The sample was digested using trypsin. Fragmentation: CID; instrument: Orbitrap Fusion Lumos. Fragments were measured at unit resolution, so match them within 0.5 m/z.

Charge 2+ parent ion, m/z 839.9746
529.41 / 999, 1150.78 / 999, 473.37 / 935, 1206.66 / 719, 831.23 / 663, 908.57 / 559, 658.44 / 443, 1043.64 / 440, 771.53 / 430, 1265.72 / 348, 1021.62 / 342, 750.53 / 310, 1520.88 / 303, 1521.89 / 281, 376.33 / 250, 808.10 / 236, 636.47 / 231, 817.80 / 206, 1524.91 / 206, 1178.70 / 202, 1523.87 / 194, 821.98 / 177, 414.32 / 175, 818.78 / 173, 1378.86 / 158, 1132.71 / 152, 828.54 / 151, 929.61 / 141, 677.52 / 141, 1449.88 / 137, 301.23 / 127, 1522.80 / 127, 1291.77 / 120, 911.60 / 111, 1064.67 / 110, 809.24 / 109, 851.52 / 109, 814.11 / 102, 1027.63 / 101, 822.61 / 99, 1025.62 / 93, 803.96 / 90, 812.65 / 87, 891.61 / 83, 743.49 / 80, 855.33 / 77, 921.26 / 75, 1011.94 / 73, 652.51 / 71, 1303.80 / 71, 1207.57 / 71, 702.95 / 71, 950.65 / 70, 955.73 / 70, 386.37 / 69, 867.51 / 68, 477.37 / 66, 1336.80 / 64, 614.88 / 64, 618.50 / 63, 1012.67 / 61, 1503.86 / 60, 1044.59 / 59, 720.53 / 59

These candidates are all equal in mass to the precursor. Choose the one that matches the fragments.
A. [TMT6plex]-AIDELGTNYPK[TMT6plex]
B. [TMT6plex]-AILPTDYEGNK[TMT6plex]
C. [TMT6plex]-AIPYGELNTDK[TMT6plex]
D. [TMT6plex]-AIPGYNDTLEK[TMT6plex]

Answer: A

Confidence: high, 99%
Fragment matches: 301.23: b(1); 376.33: y(1); 386.37: a(2); 414.32: b(2); 473.37: y(2); 529.41: b(3); 618.50: y(3)-H2O; 636.47: y(3); 658.44: b(4); 743.49: a(5); 750.53: y(4); 771.53: b(5); 828.54: b(6); 831.23: precursor-H2O++; 851.52: y(5); 891.61: y(6)-NH3; 908.57: y(6); 911.60: b(7)-H2O; 929.61: b(7); 1021.62: y(7); 1025.62: b(8)-H2O; 1043.64: b(8); 1044.59: b(8) M+1; 1132.71: y(8)-H2O; 1150.78: y(8); 1178.70: a(9); 1206.66: b(9); 1207.57: b(9) M+1; 1265.72: y(9); 1303.80: b(10); 1378.86: y(10)